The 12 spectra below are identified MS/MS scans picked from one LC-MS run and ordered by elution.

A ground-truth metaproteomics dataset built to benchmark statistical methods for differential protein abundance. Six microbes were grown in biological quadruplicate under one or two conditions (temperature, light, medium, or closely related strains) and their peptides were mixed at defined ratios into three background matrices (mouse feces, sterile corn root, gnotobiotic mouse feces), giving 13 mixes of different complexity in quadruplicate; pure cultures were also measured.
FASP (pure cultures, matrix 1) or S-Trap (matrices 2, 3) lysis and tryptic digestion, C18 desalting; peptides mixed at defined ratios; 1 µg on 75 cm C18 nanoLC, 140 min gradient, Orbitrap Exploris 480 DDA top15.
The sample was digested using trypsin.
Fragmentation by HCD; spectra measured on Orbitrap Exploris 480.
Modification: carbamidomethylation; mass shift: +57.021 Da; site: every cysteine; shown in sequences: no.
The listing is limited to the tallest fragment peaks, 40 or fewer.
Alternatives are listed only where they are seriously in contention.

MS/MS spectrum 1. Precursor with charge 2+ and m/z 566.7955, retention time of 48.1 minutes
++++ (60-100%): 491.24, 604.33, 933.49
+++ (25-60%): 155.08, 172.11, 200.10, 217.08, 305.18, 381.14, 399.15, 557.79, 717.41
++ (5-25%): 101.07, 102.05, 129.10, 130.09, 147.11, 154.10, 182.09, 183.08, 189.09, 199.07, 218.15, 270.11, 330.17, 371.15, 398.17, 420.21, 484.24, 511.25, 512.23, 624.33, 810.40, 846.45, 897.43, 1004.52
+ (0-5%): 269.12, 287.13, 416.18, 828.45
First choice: QASEIIADSAK (confident)
Calculated monoisotopic mass: 1131.5772 Da
Matched intensity: 90%
Peaks accounted for: 604.33 is y6+; 491.24 is y5+; 933.49 is y9+; 717.41 is y7+; 557.79 is precursor-H2O++; 172.11 is a2+; 399.15 is b4-NH3+; 200.10 is b2+; 217.08 is internal SE; 305.18 is y3+; 182.09 is b2-H2O+; 147.11 is y1+; 199.07 is internal SE-H2O; 420.21 is y4+; 102.05 is immonium E; 846.45 is y8+; 101.07 is a1+; 512.23 is b5-NH3+; 1004.52 is y10+; 129.10 is y1-H2O+; 270.11 is b3-NH3+; 183.08 is b2-NH3+; 810.40 is b8-H2O+; 398.17 is b4-H2O+; 330.17 is internal SEI; 218.15 is y2+; 511.25 is b5-H2O+; 130.09 is y1-NH3+; 189.09 is internal SE-CO; 897.43 is b9-H2O+; 624.33 is b6-H2O+; 269.12 is b3-H2O+; 828.45 is y8-H2O+; 287.13 is b3+; 416.18 is b4+

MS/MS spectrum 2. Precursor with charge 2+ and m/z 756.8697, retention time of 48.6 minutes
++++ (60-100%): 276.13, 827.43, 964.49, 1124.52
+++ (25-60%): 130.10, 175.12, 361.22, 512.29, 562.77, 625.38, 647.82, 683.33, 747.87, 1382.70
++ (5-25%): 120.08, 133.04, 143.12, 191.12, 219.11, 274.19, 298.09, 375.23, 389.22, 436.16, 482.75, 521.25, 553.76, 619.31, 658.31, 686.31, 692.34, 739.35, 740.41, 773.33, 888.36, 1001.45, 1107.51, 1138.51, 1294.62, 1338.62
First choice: FAGICHSDIHTVR (confident)
Calculated monoisotopic mass: 1511.7303 Da
Matched intensity: 87%
Peaks accounted for: 1124.52 is y9+; 964.49 is y8+; 827.43 is y7+; 276.13 is b3+; 647.82 is y11++; 361.22 is a4+; 562.77 is y9++; 625.38 is y5+; 175.12 is y1+; 747.87 is precursor-H2O++; 512.29 is y4+; 683.33 is y12++; 740.41 is y6+; 375.23 is y3+; 888.36 is b8+; 219.11 is b2+; 686.31 is b6+; 1294.62 is y11+; 191.12 is a2+; 482.75 is y8++; 389.22 is b4+; 658.31 is a6+; 1001.45 is b9+; 619.31 is y10++; 274.19 is y2+; 120.08 is immonium F; 1138.51 is b10+; 133.04 is immonium C(cam); 1338.62 is b12+; 298.09 is internal CH; 773.33 is b7+; 553.76 is y9-H2O++

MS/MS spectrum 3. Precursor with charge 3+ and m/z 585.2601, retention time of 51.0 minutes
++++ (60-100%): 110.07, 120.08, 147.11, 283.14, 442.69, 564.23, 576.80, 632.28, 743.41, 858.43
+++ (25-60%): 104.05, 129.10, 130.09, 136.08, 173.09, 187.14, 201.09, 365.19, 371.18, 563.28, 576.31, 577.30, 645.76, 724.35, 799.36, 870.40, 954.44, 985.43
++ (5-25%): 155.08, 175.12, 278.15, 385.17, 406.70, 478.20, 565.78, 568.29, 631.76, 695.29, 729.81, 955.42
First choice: SRDICHDAGDYVSMK (confident)
Calculated monoisotopic mass: 1752.7560 Da
Matched intensity: 51%
Peaks accounted for: 442.69 is b7++; 110.07 is immonium H; 564.23 is b10++; 632.28 is b5+; 147.11 is y1+; 136.08 is immonium Y; 129.10 is y1-H2O+; 870.40 is y8+; 645.76 is b11++; 365.19 is y3+; 985.43 is y9+; 130.09 is y1-NH3+; 799.36 is y7+; 104.05 is immonium M; 729.81 is b13-H2O++; 478.20 is b8++; 278.15 is y2+; 695.29 is b12++; 385.17 is b6++

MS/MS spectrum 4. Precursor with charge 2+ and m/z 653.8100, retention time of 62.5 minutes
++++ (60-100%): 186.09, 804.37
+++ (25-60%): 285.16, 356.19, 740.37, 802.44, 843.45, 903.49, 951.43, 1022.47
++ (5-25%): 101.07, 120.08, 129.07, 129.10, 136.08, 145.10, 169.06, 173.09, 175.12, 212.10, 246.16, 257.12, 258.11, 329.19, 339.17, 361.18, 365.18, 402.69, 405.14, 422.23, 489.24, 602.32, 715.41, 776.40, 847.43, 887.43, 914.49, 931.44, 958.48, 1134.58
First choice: ANVAFPNGM[+15.9949]VDR (probable)
Calculated monoisotopic mass: 1305.6136 Da
Matched intensity: 56%
Peaks accounted for: 804.37 is y7+; 186.09 is b2+; 285.16 is b3+; 740.37 is y7-CH4SO+; 951.43 is y8+; 1022.47 is y9+; 356.19 is b4+; 887.43 is y8-CH4SO+; 175.12 is y1+; 958.48 is y9-CH4SO+; 120.08 is immonium F; 212.10 is internal PN; 402.69 is y7++; 169.06 is b2-NH3+; 339.17 is b4-NH3+
Likely interfering peptide: AGEM[+15.9949]TSILQDAR/2 at m/z 654.31, with 129.07 is b2+; 246.16 is y2+; 258.11 is b3+; 361.18 is y3+; 405.14 is b4+; 489.24 is y4+; 602.32 is y5+; 715.41 is y6+; 802.44 is y7+; 903.49 is y8+

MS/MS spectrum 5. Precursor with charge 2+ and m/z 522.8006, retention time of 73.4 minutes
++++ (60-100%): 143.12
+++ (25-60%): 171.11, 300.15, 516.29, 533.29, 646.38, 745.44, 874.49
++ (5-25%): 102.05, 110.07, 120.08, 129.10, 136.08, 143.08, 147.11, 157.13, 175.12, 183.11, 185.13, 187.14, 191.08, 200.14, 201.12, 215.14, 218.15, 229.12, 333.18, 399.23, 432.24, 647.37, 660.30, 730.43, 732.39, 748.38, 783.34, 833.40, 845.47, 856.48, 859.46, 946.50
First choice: GIEVITVDAK (confident)
Calculated monoisotopic mass: 1043.5863 Da
Matched intensity: 67%
Peaks accounted for: 143.12 is a2+; 171.11 is b2+; 646.38 is y6+; 874.49 is y8+; 533.29 is y5+; 745.44 is y7+; 300.15 is b3+; 187.14 is internal IT-CO; 129.10 is y1-H2O+; 201.12 is y2-NH3+; 218.15 is y2+; 102.05 is immonium E; 333.18 is y3+; 147.11 is y1+; 215.14 is internal IT; 200.14 is y2-H2O+; 432.24 is y4+; 229.12 is internal EV; 399.23 is b4+; 856.48 is y8-H2O+
Likely interfering peptide: VSETLPPFR/2 at m/z 523.29, with 175.12 is y1+; 516.29 is y4+; 730.43 is y6+; 859.46 is y7+; 946.50 is y8+

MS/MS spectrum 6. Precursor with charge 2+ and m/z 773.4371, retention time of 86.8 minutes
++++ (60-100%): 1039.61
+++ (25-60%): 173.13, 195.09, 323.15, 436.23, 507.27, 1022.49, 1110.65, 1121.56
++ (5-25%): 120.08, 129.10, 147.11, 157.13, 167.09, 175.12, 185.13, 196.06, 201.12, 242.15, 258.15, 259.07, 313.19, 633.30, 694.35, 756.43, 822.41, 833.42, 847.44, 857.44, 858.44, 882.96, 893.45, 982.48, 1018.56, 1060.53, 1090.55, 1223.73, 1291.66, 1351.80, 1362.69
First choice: GHQLAPAAEGIAGLLK (probable)
Calculated monoisotopic mass: 1544.8675 Da
Matched intensity: 49%
Peaks accounted for: 1039.61 is y11+; 507.27 is b5+; 195.09 is b2+; 323.15 is b3+; 1110.65 is y12+; 436.23 is b4+; 1223.73 is y13+; 1351.80 is y14+; 242.15 is internal QL; 129.10 is y1-H2O+; 147.11 is y1+; 167.09 is a2+
Likely interfering peptide: IAAGLVEAQSGEVFR/2 at m/z 773.92, with 175.12 is y1+; 185.13 is b2+; 313.19 is b4+; 694.35 is y6+; 822.41 is y7+; 893.45 is y8+; 1022.49 is y9+; 1121.56 is y10+; 1291.66 is y12+

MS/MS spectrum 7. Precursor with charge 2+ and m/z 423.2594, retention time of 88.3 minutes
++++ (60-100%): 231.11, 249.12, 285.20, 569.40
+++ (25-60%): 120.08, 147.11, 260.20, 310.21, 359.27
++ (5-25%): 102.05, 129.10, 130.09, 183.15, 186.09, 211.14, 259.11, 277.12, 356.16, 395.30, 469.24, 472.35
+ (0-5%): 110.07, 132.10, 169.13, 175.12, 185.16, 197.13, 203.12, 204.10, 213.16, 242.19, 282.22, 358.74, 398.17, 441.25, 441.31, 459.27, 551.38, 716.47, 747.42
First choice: EFPLVIK (confident)
Calculated monoisotopic mass: 844.5058 Da
Matched intensity: 82%
Peaks accounted for: 569.40 is y5+; 285.20 is y5++; 249.12 is a2+; 120.08 is immonium F; 310.21 is internal PLV; 260.20 is y2+; 147.11 is y1+; 359.27 is y3+; 211.14 is internal PL; 472.35 is y4+; 356.16 is b3-H2O+; 183.15 is internal PL-CO; 129.10 is y1-H2O+; 130.09 is y1-NH3+; 259.11 is b2-H2O+; 277.12 is b2+; 469.24 is b4-H2O+; 102.05 is a1+; 185.16 is internal LV-CO; 213.16 is internal LV; 242.19 is y2-H2O+; 358.74 is y6++; 716.47 is y6+

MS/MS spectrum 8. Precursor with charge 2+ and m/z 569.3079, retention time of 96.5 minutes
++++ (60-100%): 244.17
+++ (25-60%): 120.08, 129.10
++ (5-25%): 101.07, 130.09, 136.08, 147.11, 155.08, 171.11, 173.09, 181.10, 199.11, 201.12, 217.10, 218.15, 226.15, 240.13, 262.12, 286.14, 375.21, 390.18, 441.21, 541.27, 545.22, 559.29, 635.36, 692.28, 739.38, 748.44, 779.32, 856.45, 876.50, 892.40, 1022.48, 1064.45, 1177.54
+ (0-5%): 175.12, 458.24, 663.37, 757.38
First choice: FNQIFLMPK (confident)
Calculated monoisotopic mass: 1136.6052 Da
Matched intensity: 59%
Peaks accounted for: 244.17 is y2+; 120.08 is immonium F; 129.10 is y1-H2O+; 147.11 is y1+; 635.36 is y5+; 226.15 is y2-H2O+; 101.07 is immonium Q; 748.44 is y6+; 262.12 is b2+; 876.50 is y7+; 130.09 is y1-NH3+; 375.21 is y3+; 390.18 is b3+
Likely interfering peptide: EKGPFPTVLGDISFDEKGDPK/4 at m/z 569.79, with 559.29 is b5+; 757.38 is b7+; 856.45 is b8+; 1022.48 is y9+

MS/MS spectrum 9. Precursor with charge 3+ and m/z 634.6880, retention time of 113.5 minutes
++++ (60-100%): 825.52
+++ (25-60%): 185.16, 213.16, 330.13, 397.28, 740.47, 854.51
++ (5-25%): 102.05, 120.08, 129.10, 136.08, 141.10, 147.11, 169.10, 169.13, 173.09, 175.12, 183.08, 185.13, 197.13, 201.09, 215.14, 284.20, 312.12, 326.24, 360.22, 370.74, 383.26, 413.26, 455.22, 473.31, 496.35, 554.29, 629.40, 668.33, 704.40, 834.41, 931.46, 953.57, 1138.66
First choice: IVAALLDKFPPFADTQR (probable)
Calculated monoisotopic mass: 1901.0411 Da
Matched intensity: 26%
Peaks accounted for: 185.16 is a2+; 213.16 is b2+; 931.46 is y8+; 120.08 is immonium F; 284.20 is b3+; 953.57 is b9-H2O+; 175.12 is y1+; 834.41 is y7+
Likely interfering peptide: IVIAVPATGGAVNPAVLAAAK/3 at m/z 635.05, with 147.11 is y1+; 326.24 is b3+; 360.22 is y4+; 397.28 is b4+; 473.31 is y5+; 496.35 is b5+; 740.47 is y8+; 854.51 is y9+; 1138.66 is y13+

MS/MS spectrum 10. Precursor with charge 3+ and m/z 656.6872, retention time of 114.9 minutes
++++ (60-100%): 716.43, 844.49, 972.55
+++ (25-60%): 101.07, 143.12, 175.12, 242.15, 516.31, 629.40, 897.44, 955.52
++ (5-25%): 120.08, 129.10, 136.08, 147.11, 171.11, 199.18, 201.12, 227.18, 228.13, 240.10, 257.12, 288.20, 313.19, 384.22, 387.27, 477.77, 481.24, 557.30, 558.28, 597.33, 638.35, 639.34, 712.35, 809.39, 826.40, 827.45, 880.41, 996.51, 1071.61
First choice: AGIAANVDNAVQQSLEVIR (confident)
Calculated monoisotopic mass: 1967.0436 Da
Matched intensity: 82%
Peaks accounted for: 972.55 is y8+; 844.49 is y7+; 716.43 is y6+; 897.44 is b10+; 101.07 is a2+; 516.31 is y4+; 175.12 is y1+; 143.12 is internal GI-CO; 955.52 is y8-NH3+; 629.40 is y5+; 242.15 is b3+; 387.27 is y3+; 880.41 is b10-NH3+; 826.40 is b9+; 257.12 is internal QQ; 477.77 is y8-H2O++; 171.11 is internal GI; 996.51 is b11+; 313.19 is b4+; 201.12 is internal SL; 1071.61 is y9+; 228.13 is internal VQ; 597.33 is b7+; 288.20 is y2+; 384.22 is b5+; 481.24 is b6-NH3+

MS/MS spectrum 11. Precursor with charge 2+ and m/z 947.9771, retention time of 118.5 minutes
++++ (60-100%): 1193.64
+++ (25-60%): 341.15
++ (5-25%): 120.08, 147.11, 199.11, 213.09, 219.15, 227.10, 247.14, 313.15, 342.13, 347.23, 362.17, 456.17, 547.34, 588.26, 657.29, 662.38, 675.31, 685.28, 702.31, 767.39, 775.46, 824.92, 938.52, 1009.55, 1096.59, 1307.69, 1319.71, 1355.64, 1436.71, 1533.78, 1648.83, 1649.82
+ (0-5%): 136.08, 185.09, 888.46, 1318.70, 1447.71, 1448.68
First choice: VFDPENPSAYLDSLSIK (confident)
Calculated monoisotopic mass: 1893.9360 Da
Matched intensity: 89%
Peaks accounted for: 1193.64 is y11+; 341.15 is internal PEN; 767.39 is y14++; 219.15 is a2+; 1307.69 is y12+; 227.10 is internal PE; 938.52 is y8+; 362.17 is b3+; 1533.78 is y14+; 702.31 is b6+; 247.14 is b2+; 456.17 is internal DPEN; 120.08 is immonium F; 342.13 is internal DPE; 1096.59 is y10+; 775.46 is y7+; 547.34 is y5+; 1009.55 is y9+; 662.38 is y6+; 347.23 is y3+; 588.26 is b5+; 147.11 is y1+; 199.11 is internal PE-CO; 1436.71 is y13+; 1648.83 is y15+; 824.92 is y15++; 685.28 is b6-NH3+; 213.09 is internal DP; 136.08 is immonium Y; 185.09 is internal PS

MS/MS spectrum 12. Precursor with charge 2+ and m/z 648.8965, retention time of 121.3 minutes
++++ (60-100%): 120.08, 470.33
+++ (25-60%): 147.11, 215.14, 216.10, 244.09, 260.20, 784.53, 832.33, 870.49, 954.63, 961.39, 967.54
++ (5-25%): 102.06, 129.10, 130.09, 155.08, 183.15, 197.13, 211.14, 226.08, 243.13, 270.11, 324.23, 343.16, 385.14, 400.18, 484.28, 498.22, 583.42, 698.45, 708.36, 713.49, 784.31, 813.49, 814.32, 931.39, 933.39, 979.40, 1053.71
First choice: NEVGIAAVLGILK (confident)
Calculated monoisotopic mass: 1295.7813 Da
Matched intensity: 35%
Peaks accounted for: 244.09 is b2+; 147.11 is y1+; 260.20 is y2+; 954.63 is y10+; 216.10 is a2+; 784.53 is y8+; 130.09 is y1-NH3+; 1053.71 is y11+; 129.10 is y1-H2O+; 343.16 is b3+; 226.08 is b2-H2O+; 400.18 is b4+; 713.49 is y7+; 102.06 is immonium E